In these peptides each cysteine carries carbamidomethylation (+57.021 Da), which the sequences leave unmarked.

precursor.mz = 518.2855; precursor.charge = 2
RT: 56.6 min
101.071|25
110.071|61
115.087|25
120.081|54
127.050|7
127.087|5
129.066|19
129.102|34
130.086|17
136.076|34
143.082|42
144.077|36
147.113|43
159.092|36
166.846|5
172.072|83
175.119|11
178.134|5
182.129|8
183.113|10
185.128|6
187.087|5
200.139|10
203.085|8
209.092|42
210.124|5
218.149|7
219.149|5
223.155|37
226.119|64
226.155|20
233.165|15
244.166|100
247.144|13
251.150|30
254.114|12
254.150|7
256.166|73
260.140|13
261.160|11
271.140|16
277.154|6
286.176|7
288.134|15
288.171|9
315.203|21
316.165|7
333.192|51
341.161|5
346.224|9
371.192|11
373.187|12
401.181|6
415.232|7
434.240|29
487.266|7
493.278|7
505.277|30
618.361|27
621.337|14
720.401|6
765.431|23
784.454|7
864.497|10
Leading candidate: [Carbamyl]-QVFLATWK [99%]
Modifications: carbamylation on the N-terminus; Elemental formula: C50H74N12O12; Theoretical neutral mass: 1034.5549 Da; Error: +1.5 ppm; Share of listed intensity explained: 40%; Bond coverage: 7 of 7; Protein: AP-2 complex subunit beta (AP2B1, P63010); Precursor neutral mass: 1034.556 Da; Order not fixed by the main ion series: none
Annotated peaks:
y1: 147.113
y2: 333.192
y3: 434.240
y4: 505.277
y5: 618.361
y6: 765.431
y7: 864.497
b1: 172.072
b2: 271.140
y1-H2O: 129.102
y1-NH3: 130.086
y2-NH3: 316.165
y4-H2O: 487.266
b2-NH3: 254.114
b3-NH3: 401.181
a1: 144.077
int(LAT): 286.176
imm(Q): 101.071
imm(F): 120.081
imm(W): 159.092

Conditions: organism=Homo sapiens. Recorded for this sample: clinical group: histologically normal; time: adult; material: CD4+ T cells; extract: basic reversed-phase peptide fractionation; method: basic reversed-phase fractionation, LTQ Orbitrap Velos; fraction: 01. Proteins were digested with trypsin. Tandem mass spectra were obtained by HCD.